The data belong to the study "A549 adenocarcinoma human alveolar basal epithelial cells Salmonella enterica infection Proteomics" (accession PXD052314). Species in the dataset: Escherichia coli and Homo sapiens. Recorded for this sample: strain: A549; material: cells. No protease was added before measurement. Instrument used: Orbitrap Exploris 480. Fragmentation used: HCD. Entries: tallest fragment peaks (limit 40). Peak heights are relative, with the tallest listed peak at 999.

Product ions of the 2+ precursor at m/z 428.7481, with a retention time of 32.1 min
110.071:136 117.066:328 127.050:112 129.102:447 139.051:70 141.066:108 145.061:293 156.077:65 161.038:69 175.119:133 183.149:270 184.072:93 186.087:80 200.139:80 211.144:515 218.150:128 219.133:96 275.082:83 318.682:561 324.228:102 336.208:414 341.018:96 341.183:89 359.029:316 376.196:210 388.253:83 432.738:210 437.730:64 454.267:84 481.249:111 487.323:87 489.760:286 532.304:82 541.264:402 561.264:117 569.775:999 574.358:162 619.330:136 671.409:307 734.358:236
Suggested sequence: GGAPSVGIKA - confident
PTMs: none
Molecular formula: C37H65N11O12
Theoretical neutral mass: 855.4814 Da
Share of listed intensity explained: 16%
From protein: Proteasome subunit alpha type-2 (PSMA2, P25787)
Protein's organism: Homo sapiens
Measured neutral mass: 855.482 Da
Order taken from the database: G1-A3, G7-I8, K9-A10
Ion assignments: [(218.150, "y2 +KA"), (388.253, "y4 +GI"), (487.323, "y5 +V"), (574.358, "y6 +S"), (671.409, "y7 +P"), (336.208, "y7 2+"), (186.087, "b3 +GGA"), (200.139, "y2-H2O")]